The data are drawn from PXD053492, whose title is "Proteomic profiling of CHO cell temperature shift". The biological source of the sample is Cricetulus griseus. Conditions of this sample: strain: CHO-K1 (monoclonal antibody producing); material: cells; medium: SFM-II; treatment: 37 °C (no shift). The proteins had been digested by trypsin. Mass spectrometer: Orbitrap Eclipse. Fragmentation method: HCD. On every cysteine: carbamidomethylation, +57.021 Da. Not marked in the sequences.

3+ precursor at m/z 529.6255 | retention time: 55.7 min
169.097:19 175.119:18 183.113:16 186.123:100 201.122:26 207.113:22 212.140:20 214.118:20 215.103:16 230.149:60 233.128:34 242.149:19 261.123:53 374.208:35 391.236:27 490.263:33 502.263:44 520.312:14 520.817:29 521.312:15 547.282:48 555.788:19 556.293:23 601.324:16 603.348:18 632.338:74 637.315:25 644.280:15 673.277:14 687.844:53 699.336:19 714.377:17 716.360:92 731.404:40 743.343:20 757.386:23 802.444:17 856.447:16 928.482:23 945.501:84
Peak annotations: none made
Sequence: no reliable match
Observed mass: 1585.855 Da